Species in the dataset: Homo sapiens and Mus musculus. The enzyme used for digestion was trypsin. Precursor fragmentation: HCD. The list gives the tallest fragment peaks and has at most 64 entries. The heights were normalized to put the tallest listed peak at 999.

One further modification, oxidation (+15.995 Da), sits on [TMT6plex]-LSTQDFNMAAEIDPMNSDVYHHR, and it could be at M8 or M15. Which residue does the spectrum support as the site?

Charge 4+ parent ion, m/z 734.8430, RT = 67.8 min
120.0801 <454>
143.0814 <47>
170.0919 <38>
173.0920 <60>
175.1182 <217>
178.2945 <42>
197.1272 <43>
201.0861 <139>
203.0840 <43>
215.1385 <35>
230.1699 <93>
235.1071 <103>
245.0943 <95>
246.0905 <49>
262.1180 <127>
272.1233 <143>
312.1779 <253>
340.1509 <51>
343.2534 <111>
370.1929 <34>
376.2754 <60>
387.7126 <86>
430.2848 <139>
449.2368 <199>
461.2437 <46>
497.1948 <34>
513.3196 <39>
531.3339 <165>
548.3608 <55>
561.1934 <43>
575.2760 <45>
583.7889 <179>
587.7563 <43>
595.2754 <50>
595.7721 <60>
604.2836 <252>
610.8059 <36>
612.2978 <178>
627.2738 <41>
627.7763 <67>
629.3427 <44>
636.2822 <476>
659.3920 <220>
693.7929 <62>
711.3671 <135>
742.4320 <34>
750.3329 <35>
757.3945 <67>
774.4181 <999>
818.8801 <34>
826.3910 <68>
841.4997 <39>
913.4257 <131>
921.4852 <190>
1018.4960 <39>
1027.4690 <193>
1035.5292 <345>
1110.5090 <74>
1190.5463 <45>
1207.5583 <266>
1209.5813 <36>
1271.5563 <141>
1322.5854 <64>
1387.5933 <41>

The residue carrying it is M15: [TMT6plex]-LSTQDFNMAAEIDPM[Oxidation]NSDVYHHR. M15 accounts for y10 2+ at 636.2822, y11 2+ at 693.7929 and y10 at 1271.5563, which M8 cannot do.

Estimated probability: 98%
Fragment annotation: 120.0801 imm. F; 143.0814 int. AA; 173.0920 int. AE-CO; 175.1182 y1; 201.0861 int. AE; 203.0840 int. MA; 230.1699 whole tag; 245.0943 int. PM[Oxidation]; 246.0905 int. NM; 262.1180 int. FN; 272.1233 int. AAE; 312.1779 y2; 343.2534 b1; 430.2848 b2; 449.2368 y3; 513.3196 b3-H2O; 531.3339 b3; 561.1934 int. PM[Oxidation]NSD; 587.7563 y9 2+; 595.2754 y4-NH3; 604.2836 y10-CH4SO 2+; 612.2978 y4; 627.2738 y10-H2O 2+; 636.2822 y10 2+; 659.3920 b4; 693.7929 y11 2+; 711.3671 y5; 750.3329 y12 2+; 757.3945 b5-NH3; 774.4181 b5; 826.3910 y6; 913.4257 y7; 921.4852 b6; 1018.4960 b7-NH3; 1027.4690 y8; 1035.5292 b7; 1110.5090 y9-CH4SO; 1207.5583 y10-CH4SO; 1271.5563 y10; 1322.5854 y11-CH4SO